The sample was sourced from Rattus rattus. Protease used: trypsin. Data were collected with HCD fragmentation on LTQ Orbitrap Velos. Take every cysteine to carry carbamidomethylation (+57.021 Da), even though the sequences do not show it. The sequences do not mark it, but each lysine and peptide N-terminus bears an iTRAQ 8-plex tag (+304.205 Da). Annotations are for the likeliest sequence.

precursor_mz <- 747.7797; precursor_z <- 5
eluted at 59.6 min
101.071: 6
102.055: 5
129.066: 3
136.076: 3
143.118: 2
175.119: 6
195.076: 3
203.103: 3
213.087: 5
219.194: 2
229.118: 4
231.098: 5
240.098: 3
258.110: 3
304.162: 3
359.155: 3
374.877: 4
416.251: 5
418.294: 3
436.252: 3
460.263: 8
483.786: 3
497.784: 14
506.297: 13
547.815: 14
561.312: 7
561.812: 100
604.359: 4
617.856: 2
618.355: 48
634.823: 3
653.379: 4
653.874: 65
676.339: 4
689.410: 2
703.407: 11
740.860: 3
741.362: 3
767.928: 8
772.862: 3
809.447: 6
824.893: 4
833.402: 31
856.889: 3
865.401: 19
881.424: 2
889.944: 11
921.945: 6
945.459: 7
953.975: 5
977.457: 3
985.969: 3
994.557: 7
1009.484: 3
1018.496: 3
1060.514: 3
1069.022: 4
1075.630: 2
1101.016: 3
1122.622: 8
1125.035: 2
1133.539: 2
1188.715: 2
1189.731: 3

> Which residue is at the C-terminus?
The residue is arginine (R).

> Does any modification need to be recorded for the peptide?
Yes, it has oxidation on M19.

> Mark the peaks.
y1 +R = 175.119, y2 +E = 304.162, y3 +R = 460.263, y10++ = 634.823, y12++ +EM[+15.9949] = 772.862, y14++ +GQ = 865.401, y15++ +I = 921.945, y16++ +Q = 985.969, y18++ +TE = 1101.016, b5++ = 416.251, b6 +Y = 994.557, b6++ = 497.784, b7 +Q = 1122.622, b7++ = 561.812, b8++ +I = 618.355, b9++ +A = 653.874, b10++ +V = 703.407, b11++ +E = 767.928, y8-NH3 = 1009.484, y12-CH4SO++ = 740.860, y14-CH4SO++ = 833.402, y14-NH3++ = 856.889, y15-CH4SO++ = 889.944, y16-CH4SO++ = 953.975, y16-NH3++ = 977.457, y18-CH4SO++ = 1069.022, b12-H2O++ = 809.447, int. AG = 129.066, int. ET-CO = 203.103, int. ET-H2O = 213.087, int. VE = 229.118, int. ET = 231.098, int. EQ-H2O = 240.098, int. EQ = 258.110, int. TEQ = 359.155, imm Q = 101.071, imm E = 102.055, imm Y = 136.076, y12-CH4SO++ M+1 = 741.362

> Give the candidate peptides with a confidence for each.
* RLEAGYQIAVETEQIGQEM[+15.9949]LENLSHDRER, 99%

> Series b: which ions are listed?
b5, b6, b7, b8, b9, b10 and b11.

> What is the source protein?
Vesicle transport through interaction with t-SNAREs homolog 1A (Vti1a, Q9JI51, Rattus norvegicus), residues 138 to 166.